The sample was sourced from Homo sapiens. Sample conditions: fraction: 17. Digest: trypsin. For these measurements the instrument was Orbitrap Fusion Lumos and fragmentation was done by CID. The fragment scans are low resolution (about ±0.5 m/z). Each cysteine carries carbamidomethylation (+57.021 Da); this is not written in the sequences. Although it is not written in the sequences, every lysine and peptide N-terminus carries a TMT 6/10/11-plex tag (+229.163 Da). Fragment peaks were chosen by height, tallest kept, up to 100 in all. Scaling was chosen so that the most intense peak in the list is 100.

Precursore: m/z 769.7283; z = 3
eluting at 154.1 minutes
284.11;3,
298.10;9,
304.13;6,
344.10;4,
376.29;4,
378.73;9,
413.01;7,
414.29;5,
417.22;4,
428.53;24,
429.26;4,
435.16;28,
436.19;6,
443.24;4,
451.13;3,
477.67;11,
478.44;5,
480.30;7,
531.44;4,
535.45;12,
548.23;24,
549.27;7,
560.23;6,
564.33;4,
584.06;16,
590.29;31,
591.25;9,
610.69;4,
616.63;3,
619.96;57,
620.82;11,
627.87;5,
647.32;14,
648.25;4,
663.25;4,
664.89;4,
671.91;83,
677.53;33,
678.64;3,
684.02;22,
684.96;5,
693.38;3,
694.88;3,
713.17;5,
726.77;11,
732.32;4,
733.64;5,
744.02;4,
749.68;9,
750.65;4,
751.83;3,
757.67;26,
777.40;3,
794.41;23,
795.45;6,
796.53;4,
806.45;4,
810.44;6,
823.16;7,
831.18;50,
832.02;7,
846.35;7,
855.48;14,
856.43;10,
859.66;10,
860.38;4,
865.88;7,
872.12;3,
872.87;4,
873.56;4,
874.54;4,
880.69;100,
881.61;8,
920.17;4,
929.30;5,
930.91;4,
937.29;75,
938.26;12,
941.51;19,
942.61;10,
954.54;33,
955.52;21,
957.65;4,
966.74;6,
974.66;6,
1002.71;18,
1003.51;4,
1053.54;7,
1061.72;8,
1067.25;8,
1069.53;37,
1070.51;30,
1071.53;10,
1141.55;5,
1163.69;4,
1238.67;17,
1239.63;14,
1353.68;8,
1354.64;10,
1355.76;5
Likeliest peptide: VNM[+15.9949]PPAVDPAEFFVLMER (very strong)
Mods: oxidation on M3
Mass error: -0.5 ppm
Explained intensity: 65%
Species: Homo sapiens
Measured neutral mass: 2306.163 Da
Residues the ladder does not order: V1-N2, P4-A6
Peak assignments: [(304.13, "y2 +ER"), (435.16, "y3 +M"), (548.23, "y4 +L"), (647.32, "y5 +V"), (794.41, "y6 +F"), (941.51, "y7 +F"), (1070.51, "y8 +E"), (1141.55, "y9 +A"), (1238.67, "y10 +P"), (619.96, "y10^2+"), (1353.68, "y11 +D"), (677.53, "y11^2+"), (726.77, "y12^2+ +V"), (859.66, "y15^2+ +PPA"), (443.24, "b2 +VN"), (590.29, "b3 +M[+15.9949]"), (855.48, "b6 +PPA"), (954.54, "b7 +V"), (1069.53, "b8 +D"), (584.06, "b9^2+ +P"), (684.02, "b11^2+ +AE"), (757.67, "b12^2+ +F"), (831.18, "b13^2+ +F"), (880.69, "b14^2+ +V"), (937.29, "b15^2+ +L"), (1002.71, "b16^2+ +M"), (1067.25, "b17^2+ +E"), (417.22, "y3-18"), (777.40, "y6-17"), (436.19, "y3 isotope"), (549.27, "y4 isotope"), (591.25, "b3 isotope"), (648.25, "y5 isotope"), (795.45, "y6 isotope"), (942.61, "y7 isotope"), (955.52, "b7 isotope"), (1071.53, "y8 isotope"), (1239.63, "y10 isotope")]